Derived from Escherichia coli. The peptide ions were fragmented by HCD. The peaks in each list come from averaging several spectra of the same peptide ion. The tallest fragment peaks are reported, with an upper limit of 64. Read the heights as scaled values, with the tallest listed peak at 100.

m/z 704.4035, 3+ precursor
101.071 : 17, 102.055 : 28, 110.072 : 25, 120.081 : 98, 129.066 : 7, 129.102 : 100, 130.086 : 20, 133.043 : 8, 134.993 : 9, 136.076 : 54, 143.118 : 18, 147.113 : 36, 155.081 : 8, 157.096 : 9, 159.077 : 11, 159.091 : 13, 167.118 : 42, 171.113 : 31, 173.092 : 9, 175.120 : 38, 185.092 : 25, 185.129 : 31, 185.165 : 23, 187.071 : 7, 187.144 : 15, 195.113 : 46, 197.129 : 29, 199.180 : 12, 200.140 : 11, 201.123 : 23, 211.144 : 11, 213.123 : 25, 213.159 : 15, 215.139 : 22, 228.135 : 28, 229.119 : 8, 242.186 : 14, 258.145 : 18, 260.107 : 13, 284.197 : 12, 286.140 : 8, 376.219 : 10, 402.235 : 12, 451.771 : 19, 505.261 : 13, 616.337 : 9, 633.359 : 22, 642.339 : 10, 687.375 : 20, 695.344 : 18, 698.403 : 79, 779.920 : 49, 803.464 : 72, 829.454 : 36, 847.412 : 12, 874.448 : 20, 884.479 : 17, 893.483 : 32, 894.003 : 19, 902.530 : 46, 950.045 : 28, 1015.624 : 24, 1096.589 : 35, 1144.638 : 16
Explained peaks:
147.113  y1
376.219  y3
505.261  y4
633.359  y5
803.464  y7
402.235  y7²⁺
902.530  y8
451.771  y8²⁺
1015.624  y9
779.920  y14²⁺
829.454  y15²⁺
950.045  y17²⁺
213.123  b2
1096.589  b10
129.102  y1-H2O
130.086  y1-NH3
258.145  y2-NH3
616.337  y5-NH3
195.113  b2-H2O
185.129  a2
698.403  precursor-H2O³⁺
143.118  int. GI-CO
157.096  int. VG
159.077  int. GE-CO
171.113  int. GI
185.165  int. IV-CO
187.071  int. GE
201.123  int. EV-CO
213.159  int. IV
229.119  int. EV
242.186  int. IK
286.140  int. VGE
101.071  imm Q
102.055  imm E
Ranked matches:
#1 (ac)-GIIKVGEEVEIVGIKETQK 80%
#2 GIIK(ac)VGEEVEIVGIKETQK 20%
Same sequence; the site is what is uncertain.